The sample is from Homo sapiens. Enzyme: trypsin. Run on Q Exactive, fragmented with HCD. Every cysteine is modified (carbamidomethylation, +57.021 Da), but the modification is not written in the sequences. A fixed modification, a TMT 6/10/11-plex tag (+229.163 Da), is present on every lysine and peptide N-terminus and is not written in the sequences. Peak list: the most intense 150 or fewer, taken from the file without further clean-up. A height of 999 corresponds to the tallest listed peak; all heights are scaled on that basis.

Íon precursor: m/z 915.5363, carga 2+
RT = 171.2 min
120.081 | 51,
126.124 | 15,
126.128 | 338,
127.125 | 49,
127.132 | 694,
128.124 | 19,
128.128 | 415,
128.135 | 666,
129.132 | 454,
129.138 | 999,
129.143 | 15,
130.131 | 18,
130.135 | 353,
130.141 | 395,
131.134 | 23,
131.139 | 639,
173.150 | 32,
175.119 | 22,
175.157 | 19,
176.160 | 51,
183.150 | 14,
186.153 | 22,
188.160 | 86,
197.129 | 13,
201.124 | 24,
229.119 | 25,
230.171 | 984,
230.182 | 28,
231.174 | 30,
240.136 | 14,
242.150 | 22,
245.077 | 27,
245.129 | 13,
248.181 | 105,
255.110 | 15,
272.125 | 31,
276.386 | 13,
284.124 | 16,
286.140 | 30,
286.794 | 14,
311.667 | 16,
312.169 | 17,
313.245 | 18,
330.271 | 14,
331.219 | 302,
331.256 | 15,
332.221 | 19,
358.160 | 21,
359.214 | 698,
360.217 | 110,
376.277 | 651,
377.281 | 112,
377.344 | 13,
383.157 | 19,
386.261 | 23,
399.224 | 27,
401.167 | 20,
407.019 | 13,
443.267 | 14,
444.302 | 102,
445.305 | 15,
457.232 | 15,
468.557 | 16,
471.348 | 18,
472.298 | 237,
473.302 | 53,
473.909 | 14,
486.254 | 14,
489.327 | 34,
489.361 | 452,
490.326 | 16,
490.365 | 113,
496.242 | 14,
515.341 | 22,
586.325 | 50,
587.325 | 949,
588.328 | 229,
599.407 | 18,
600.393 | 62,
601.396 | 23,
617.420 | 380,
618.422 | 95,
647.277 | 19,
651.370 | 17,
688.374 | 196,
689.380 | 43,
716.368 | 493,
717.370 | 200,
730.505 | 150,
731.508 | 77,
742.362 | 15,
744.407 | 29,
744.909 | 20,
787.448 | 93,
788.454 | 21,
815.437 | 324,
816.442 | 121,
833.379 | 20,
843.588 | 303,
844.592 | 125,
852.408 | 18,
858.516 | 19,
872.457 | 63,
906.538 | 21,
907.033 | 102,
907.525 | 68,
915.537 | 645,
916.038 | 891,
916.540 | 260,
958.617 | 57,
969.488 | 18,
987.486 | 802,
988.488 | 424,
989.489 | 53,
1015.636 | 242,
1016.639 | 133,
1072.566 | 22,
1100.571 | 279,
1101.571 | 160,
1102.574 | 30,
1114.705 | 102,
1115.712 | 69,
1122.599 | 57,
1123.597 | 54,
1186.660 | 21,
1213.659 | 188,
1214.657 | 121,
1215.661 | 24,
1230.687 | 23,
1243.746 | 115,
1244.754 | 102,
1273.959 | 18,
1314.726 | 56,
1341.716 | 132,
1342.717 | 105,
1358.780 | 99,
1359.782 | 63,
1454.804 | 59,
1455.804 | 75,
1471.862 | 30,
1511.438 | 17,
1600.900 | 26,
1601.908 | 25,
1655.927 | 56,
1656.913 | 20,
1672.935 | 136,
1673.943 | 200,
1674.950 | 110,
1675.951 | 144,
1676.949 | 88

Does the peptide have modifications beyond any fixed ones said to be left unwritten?
None to report.

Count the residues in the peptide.
12 amino acid residues.

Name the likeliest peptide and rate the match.
EIDEVGDLLQLK
Estimated confidence: high, 99%

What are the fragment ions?
reporter ion (126.12); reporter ion (126.13); reporter ion (127.13); reporter ion (127.13); reporter ion (128.12); reporter ion (128.13); reporter ion (128.14); reporter ion (129.13); reporter ion (129.14); reporter ion (129.14); reporter ion (130.13); reporter ion (130.14); reporter ion (130.14); reporter ion (131.13); reporter ion (131.14); int(ID-28) (201.12); int(ID) (229.12); cleaved tag (230.17); cleaved tag isotope (231.17); int(LQ) (242.15); int(DE) (245.08); int(VGD) (272.13); int(EVG) (286.14); a1 (331.22); a1 isotope (332.22); int(IDE) (358.16); b1 (359.21); b1 isotope (360.22); y1 (376.28); y1 isotope (377.28); int(GDLL) (399.22); int(DEVG) (401.17); a2 (444.30); a2 isotope (445.31); int(IDEV) (457.23); y2-18 (471.35); b2 (472.30); b2 isotope (473.30); y2 (489.36); y2 isotope (490.37); b3 (587.33); b3 isotope (588.33); y3-18 (599.41); y3-17 (600.39); y3-17 isotope (601.40); y3 (617.42); y3 isotope (618.42); a4 (688.37); a4 isotope (689.38); b4 (716.37); b4 isotope (717.37); y4 (730.51); y4 isotope (731.51); b5 (815.44); b5 isotope (816.44); y5 (843.59); y5 isotope (844.59); b6 (872.46); prec-18(2+) (906.54); prec(2+) (915.54); prec(2+) isotope (916.04); prec(2+) 2nd isotope (916.54); y6 (958.62); b7 (987.49); b7 isotope (988.49); b7 2nd isotope (989.49); y7 (1015.64); y7 isotope (1016.64); b8 (1100.57); b8 isotope (1101.57); b8 2nd isotope (1102.57); y8 (1114.71); y8 isotope (1115.71); b9 (1213.66); b9 isotope (1214.66); b9 2nd isotope (1215.66); y9 (1243.75); y9 isotope (1244.75); b10 (1341.72); b10 isotope (1342.72); y10 (1358.78); y10 isotope (1359.78); b11 (1454.80); b11 isotope (1455.80); y11 (1471.86)